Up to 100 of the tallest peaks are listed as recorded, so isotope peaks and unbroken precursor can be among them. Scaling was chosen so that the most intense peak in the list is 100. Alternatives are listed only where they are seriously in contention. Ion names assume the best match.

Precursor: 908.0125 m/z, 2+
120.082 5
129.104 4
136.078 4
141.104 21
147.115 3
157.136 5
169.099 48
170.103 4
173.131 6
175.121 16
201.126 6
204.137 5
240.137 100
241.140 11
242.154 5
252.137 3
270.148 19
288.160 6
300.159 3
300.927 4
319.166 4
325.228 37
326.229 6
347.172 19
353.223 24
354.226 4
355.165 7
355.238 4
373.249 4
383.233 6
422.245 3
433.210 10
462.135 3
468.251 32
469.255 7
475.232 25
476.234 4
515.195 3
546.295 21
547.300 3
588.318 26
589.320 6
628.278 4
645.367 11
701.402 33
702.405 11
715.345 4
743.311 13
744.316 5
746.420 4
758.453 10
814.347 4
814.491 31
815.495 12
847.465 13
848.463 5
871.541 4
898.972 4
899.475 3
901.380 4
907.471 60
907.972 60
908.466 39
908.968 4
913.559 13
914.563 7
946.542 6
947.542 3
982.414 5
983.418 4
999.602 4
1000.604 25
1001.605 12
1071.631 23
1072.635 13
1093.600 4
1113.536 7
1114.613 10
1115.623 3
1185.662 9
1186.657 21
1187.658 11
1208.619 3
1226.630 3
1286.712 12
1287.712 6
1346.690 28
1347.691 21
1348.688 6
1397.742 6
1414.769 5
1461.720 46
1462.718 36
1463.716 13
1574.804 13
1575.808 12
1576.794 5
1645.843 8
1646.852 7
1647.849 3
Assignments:
y5 546.295
b3-18 270.148
y12 1286.712
y6 645.367
y10 1114.613
y4 433.210
y7 758.453
y11 1185.662
y12+i 1287.712
b2 201.126
a2 173.131
b4-18 383.233
b3 288.160
y13-17 1397.742
y13 1414.769
y2 204.137
y8 871.541
y3 319.166
y9 999.602
y1-18 129.104
y10+i 1115.623
y5+i 547.300
y1 147.115
Candidate peptides:
#1 ISSIQTADQILVLNDGK	very strong, 99%
Formula: C78H135N21O28
Precursor mass error: +17.6 ppm
Explained intensity: 14%
Bonds covered: 15 of 16
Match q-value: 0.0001
Protein: ABC transporter ATP-binding protein (RAK27_02765, A0AAW9K1C2)
Species: Carnobacterium maltaromaticum
Order not shown by the fragments: I1-S2

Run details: Sample details: material: bacterial cells; medium: meat simulation medium; time: exponential growth phase. The enzyme used for digestion was trypsin. Spectra from Q Exactive HF-X, fragmentation method HCD.